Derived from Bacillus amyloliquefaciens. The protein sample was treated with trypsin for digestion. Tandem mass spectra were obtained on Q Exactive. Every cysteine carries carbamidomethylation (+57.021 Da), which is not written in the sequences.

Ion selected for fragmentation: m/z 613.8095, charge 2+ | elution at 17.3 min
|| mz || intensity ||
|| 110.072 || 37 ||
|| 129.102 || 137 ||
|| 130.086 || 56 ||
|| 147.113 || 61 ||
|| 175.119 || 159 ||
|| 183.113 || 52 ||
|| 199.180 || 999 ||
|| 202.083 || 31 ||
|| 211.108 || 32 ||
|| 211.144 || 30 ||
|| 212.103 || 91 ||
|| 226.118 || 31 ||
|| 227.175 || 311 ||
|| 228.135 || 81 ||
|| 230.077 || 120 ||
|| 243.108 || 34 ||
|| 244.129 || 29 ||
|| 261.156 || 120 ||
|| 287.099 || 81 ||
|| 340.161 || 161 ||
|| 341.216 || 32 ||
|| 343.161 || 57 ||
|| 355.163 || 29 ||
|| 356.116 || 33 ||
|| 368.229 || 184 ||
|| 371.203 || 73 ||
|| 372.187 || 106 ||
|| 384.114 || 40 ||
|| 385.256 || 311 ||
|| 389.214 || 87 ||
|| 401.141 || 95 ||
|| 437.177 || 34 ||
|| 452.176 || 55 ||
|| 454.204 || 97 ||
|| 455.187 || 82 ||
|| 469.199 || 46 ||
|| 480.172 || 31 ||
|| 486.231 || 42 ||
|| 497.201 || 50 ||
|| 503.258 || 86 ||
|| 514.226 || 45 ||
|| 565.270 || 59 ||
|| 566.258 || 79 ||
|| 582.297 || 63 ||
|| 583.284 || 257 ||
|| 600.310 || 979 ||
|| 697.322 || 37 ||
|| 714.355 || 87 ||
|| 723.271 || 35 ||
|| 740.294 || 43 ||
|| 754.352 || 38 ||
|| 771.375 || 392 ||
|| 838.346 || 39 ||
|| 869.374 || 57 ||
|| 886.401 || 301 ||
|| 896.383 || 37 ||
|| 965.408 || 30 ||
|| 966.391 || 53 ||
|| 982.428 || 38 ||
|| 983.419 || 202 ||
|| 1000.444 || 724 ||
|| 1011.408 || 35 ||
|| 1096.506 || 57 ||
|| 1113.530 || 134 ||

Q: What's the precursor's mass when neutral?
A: 1225.604 Da, where the mass equals 2 times (m/z − 1.00728).

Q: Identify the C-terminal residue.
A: It is lysine (K).

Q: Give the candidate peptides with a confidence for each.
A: ILNDGNPNQNK
P(correct): 99%

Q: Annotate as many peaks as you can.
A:
y1 +K	147.113
y2 +N	261.156
y3 +Q	389.214
y4 +N	503.258
y5 +P	600.310
y6 +N	714.355
y7 +G	771.375
y8 +D	886.401
y9 +N	1000.444
y10 +L	1113.530
b2 +IL	227.175
b3 +N	341.216
y1-H2O	129.102
y1-NH3	130.086
y2-NH3	244.129
y3-H2O	371.203
y3-NH3	372.187
y4-NH3	486.231
y5-NH3	583.284
y6-NH3	697.322
y7-NH3	754.352
y8-NH3	869.374
y9-H2O	982.428
y9-NH3	983.419
y10-NH3	1096.506
a2	199.180
internal-ND-CO	202.083
internal-NP	212.103
internal-LN	228.135
internal-ND	230.077
internal-NQ	243.108
internal-NDG	287.099
internal-PNQ	340.161
internal-LND	343.161
internal-NDGN	401.141
internal-NPNQ	454.204

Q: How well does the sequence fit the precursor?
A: m/z calculated: 613.8098. Resulting error: -0.5 ppm.